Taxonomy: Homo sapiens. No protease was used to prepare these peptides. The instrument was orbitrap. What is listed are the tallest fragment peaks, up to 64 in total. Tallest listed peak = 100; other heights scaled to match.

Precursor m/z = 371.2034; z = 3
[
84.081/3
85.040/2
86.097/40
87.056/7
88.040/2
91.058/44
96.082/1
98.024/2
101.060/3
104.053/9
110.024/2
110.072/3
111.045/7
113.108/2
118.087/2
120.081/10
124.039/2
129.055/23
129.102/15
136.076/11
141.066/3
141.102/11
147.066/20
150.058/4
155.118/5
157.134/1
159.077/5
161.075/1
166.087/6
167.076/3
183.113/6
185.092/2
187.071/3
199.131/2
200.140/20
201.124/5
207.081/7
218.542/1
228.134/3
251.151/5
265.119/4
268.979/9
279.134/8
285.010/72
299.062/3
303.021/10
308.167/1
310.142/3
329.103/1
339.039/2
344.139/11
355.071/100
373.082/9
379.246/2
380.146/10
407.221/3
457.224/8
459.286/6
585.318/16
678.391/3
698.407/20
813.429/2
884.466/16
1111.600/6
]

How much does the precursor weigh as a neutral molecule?
First m/z − 1.00728, then × 3: 1110.588 Da.

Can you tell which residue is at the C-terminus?
Methionine (M).

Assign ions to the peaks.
[(84.081, "imm. K-NH3"), (86.097, "imm. L/I"), (87.056, "a(1)"), (88.040, "imm. D"), (104.053, "imm. M"), (110.072, "imm. H"), (150.058, "y(1)"), (200.140, "a(2)"), (207.081, "y(2)"), (228.134, "b(2)"), (344.139, "y(3)"), (379.246, "internal KIH"), (407.221, "y(7) 2+"), (457.224, "y(4)"), (585.318, "y(5)"), (698.407, "y(6)"), (813.429, "y(7)"), (884.466, "y(8)"), (1111.600, "prec")]

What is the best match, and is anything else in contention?
NIADIKIHGM
Chance of being right: 99%
Lower-ranked matches: nothing close

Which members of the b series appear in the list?
b2.